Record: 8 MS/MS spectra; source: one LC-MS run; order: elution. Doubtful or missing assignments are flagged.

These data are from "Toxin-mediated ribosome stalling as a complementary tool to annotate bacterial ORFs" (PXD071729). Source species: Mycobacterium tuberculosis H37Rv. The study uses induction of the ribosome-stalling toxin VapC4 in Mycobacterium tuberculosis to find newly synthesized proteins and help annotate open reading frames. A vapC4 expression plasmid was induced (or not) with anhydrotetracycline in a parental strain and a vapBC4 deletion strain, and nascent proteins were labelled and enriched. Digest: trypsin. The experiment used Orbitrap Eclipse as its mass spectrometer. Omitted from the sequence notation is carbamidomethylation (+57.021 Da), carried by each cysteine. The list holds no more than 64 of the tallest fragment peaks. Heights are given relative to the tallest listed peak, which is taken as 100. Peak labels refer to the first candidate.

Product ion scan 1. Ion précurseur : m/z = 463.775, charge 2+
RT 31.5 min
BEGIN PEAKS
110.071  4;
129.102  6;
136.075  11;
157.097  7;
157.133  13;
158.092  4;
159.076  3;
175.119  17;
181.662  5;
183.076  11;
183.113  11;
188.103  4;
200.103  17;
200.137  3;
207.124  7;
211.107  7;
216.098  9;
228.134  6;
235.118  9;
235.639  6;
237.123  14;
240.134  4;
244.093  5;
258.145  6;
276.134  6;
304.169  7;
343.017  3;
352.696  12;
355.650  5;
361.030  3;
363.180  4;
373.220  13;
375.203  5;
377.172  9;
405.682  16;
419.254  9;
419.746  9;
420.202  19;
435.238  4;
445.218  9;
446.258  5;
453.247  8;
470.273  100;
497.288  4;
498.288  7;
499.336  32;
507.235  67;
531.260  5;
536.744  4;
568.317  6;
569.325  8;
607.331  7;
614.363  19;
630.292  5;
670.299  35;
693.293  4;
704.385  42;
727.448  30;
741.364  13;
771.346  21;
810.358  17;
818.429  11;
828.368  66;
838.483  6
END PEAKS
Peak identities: 499.336 y4, 727.448 y6, 614.363 y5, 200.103 b2, 183.076 b2-NH3, 419.254 y7-H2O²⁺, 419.746 y7-NH3²⁺, 838.483 y7-NH3, 129.102 y1-H2O
Hits: {"AQLDVRPK": "90%"}
Molecular formula: C40H71N13O12; Intensity explained: 16%; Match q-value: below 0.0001; Source protein: Putative esterase Rv1847 (Rv1847, P9WIM3); Residues: 35-42; Protein's organism: Mycobacterium tuberculosis; Residues the ladder does not order: A1-Q2, V5-K8
Probably co-isolated: VGTYSGGMR (2+), giving 157.097 b2, 175.119 y1, 258.145 b3, 363.180 y3, 420.202 y4, 507.235 y5, 670.299 y6, 771.346 y7, 828.368 y8

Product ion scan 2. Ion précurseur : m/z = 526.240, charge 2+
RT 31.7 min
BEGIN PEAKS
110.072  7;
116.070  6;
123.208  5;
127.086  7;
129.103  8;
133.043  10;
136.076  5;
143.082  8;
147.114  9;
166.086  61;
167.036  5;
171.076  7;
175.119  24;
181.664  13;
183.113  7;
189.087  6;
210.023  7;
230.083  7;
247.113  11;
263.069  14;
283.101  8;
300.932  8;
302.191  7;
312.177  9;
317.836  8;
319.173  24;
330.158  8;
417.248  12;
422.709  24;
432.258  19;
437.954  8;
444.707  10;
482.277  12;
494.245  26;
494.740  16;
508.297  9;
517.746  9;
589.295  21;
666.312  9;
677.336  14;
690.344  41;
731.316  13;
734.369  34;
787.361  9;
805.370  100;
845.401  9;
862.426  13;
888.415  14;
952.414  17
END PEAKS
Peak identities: 805.370 y7, 690.344 y6, 494.245 precursor-CH4SO²⁺, 175.119 y1, 589.295 y5, 952.414 y8, 417.248 y3, 247.113 b2, 787.361 y7-H2O, 183.113 b2-CH4SO
Hits: {"VM[+15.9949]DTGDLER": "99%"}
Molecular formula: C41H70N12O18S; Intensity explained: 36%; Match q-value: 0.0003; Source protein: Large ribosomal subunit assembly factor BipA (typA, O06563); Residues: 40-48; Protein's organism: Mycobacterium tuberculosis; Residues the ladder does not order: G5-D6, L7-E8
Probably co-isolated: STQGNMISGR (2+), giving 189.087 b2, 319.173 y3, 432.258 y4, 734.369 y7, 862.426 y8

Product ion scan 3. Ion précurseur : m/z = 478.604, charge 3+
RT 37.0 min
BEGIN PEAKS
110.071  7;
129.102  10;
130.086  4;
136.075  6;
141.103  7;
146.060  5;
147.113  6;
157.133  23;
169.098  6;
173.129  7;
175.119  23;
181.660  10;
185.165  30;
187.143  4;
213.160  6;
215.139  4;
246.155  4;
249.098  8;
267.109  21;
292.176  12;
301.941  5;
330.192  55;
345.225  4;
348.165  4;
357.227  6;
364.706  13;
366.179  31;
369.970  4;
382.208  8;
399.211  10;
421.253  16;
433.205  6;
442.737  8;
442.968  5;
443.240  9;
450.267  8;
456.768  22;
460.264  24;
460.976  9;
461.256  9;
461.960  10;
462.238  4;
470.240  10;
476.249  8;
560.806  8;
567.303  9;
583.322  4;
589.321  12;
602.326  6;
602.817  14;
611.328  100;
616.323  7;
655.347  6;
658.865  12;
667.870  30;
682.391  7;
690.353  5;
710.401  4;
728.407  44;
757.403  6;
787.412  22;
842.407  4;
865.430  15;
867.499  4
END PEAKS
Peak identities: 611.328 y11²⁺, 667.870 y12²⁺, 185.165 a2, 175.119 y1, 865.430 y8, 602.817 y11-NH3²⁺, 658.865 y12-H2O²⁺, 399.211 y3, 567.303 y5, 560.806 y10²⁺, 110.071 immonium H, 357.227 internal TVR, 213.160 b2, 602.326 y11-H2O²⁺, 867.499 b8
Hits: {"VLTVRPSNPASHR": "99%"}
Molecular formula: C61H104N22O18; Intensity explained: 35%; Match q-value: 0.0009; Source protein: Uracil-DNA glycosylase (ung, P9WFQ9); Residues: 129-141; Protein's organism: Mycobacterium tuberculosis; Residues the ladder does not order: V4-R5, P6-N8, P9-A10, S11-H12

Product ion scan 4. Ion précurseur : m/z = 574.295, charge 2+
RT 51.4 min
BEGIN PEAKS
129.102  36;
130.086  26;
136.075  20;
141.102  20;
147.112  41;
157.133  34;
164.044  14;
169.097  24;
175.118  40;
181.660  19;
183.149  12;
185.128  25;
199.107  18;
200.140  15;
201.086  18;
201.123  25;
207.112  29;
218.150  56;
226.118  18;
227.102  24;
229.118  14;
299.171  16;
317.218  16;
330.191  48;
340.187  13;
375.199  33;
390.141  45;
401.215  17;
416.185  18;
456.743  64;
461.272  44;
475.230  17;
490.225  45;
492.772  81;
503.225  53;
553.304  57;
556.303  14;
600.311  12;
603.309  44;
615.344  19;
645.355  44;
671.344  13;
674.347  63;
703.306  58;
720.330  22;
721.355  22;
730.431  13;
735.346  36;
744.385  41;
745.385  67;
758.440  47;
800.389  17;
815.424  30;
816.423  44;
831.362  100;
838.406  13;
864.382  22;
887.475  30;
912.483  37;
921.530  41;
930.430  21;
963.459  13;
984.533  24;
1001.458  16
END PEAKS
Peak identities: 456.743 y8²⁺, 744.385 y6, 175.118 y1, 912.483 y8, 815.424 y7, 207.112 a2, 136.075 immonium Y, 615.344 y5, 401.215 y3, 299.171 y5-H2O²⁺
Hits: {"AYPAETLPER via the M+1 peak": "90%"}
Molecular formula: C51H79N13O17; Intensity explained: 16%; Residues the ladder does not order: A1-Y2, T6-L7, P8-E9
Probably co-isolated: QAVTAAGSGCAAAIDAER (3+), giving 375.199 y3, 490.225 y4, 603.309 y5, 674.347 y6, 745.385 y7, 816.423 y8

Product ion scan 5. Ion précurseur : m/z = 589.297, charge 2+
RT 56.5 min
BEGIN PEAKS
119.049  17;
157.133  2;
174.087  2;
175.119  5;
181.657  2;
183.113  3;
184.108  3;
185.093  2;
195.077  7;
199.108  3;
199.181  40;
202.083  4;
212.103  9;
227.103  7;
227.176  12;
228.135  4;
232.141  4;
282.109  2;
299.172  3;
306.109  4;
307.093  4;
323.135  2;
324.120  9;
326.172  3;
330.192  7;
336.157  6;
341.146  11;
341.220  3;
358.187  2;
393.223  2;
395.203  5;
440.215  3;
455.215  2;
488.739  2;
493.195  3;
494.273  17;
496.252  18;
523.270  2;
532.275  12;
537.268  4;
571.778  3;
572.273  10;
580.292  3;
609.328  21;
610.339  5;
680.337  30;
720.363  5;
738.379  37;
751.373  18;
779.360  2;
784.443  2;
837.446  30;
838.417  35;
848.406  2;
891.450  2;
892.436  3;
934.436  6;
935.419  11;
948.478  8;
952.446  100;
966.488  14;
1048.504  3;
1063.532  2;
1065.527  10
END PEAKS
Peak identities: 738.379 y6, 837.446 y7, 496.252 y4, 966.488 y8, 532.275 y9²⁺, 341.146 b3, 212.103 b2, 324.120 b3-NH3, 948.478 y8-H2O, 195.077 b2-NH3, 720.363 y6-H2O, 175.119 y1, 395.203 y3, 232.141 y2, 580.292 precursor-H2O²⁺, 184.108 a2, 440.215 b4, 326.172 internal PEV, 523.270 y9-H2O²⁺, 323.135 b3-H2O, 455.215 internal PEVE
Hits: {"NPEVEITYGR": "99%"}
Molecular formula: C51H80N14O18; Intensity explained: 31%; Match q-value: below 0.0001; Residues the ladder does not order: E5-I6
Probably co-isolated: IINSAADTAFR (2+), giving 227.176 b2, 341.220 b3, 393.223 y3, 494.273 y4, 680.337 y6, 751.373 y7, 952.446 y9, 1065.527 y10

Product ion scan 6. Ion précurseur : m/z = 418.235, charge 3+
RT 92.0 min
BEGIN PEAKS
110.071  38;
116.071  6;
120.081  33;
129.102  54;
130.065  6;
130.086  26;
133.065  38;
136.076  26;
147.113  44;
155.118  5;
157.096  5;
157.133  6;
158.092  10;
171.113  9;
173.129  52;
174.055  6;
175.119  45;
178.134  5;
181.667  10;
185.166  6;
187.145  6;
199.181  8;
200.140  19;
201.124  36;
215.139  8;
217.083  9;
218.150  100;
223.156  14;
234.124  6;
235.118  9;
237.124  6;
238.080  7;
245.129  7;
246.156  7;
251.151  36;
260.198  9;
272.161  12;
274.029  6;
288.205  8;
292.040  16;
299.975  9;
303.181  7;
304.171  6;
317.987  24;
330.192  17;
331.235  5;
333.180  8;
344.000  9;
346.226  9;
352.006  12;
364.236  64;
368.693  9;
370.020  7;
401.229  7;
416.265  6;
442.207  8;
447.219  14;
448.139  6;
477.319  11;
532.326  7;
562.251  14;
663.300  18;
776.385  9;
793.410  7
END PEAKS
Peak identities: 218.150 y2, 364.236 b3, 129.102 y1-H2O, 147.113 y1, 110.071 immonium H, 201.124 y2-NH3, 130.086 y1-NH3, 200.140 y2-H2O, 663.300 y6, 562.251 y5, 447.219 y4, 477.319 b4, 776.385 y7, 346.226 b6²⁺, 199.181 a2, 333.180 y3
Hits: {"LLHILTDNDAK": "95%"}
Molecular formula: C55H93N15O18; Intensity explained: 45%; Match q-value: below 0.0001; Source protein: Possible glycosyl hydrolase (Rv1096, O53444); Residues: 64-74; Protein's organism: Mycobacterium tuberculosis; Residues the ladder does not order: L1-H3

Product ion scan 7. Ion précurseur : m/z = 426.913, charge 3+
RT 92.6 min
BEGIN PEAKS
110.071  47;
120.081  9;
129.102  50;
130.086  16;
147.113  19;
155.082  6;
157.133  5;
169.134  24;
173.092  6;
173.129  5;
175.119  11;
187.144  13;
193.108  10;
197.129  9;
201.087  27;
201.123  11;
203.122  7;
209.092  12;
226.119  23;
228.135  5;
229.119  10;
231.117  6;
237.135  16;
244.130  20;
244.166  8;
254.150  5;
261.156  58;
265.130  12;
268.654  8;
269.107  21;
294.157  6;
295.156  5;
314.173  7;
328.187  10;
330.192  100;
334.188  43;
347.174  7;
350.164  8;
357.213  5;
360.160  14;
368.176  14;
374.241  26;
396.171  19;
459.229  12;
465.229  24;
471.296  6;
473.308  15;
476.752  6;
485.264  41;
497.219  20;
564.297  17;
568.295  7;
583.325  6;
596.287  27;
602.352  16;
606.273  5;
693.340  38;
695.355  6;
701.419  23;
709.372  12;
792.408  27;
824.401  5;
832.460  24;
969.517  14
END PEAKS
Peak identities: 330.192 b6-H2O²⁺, 261.156 y2, 129.102 y1-H2O, 110.071 immonium H, 334.188 internal PVH, 485.264 y8²⁺, 693.340 internal PVHMVE, 374.241 y3, 832.460 y7, 465.229 internal PVHM, 701.419 y6, 497.219 internal HMVE, 244.130 y2-NH3, 147.113 y1, 564.297 internal PVHMV, 602.352 y5, 130.086 y1-NH3, 473.308 y4, 368.176 internal VHM, 360.160 internal MVE, 969.517 y8, 459.229 internal MVEV, 328.187 internal VEV, 583.325 y10²⁺, 476.752 y8-NH3²⁺, 357.213 y3-NH3
Hits: {"IPVHMVEVINK": "99%"}
Molecular formula: C58H99N15O15S; Intensity explained: 62%; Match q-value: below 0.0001; Source protein: RNA polymerase sigma factor SigA (sigA, P9WGI1); Residues: 368-378; Protein's organism: Mycobacterium tuberculosis; Residues the ladder does not order: P2-V3

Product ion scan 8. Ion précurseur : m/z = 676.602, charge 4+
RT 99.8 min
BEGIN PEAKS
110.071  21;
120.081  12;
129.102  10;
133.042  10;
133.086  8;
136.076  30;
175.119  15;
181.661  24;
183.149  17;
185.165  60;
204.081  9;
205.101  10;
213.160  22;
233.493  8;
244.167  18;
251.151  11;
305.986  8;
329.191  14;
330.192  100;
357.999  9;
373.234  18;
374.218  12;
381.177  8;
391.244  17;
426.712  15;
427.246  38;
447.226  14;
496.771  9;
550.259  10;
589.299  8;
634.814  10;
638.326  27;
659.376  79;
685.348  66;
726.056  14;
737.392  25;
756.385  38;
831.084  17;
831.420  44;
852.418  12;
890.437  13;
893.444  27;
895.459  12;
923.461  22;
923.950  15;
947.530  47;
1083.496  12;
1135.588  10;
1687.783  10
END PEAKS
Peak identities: 685.348 y6, 185.165 a2, 831.420 y24³⁺+i, 756.385 y7, 893.444 y8, 213.160 b2, 110.071 immonium H, 831.084 y24³⁺, 175.119 y1, 329.191 y3, 447.226 y8²⁺, 852.418 y17-NH3²⁺
Hits: {"IVMADSRPLTNVNSAAGLHAPMQPGR": "60%"}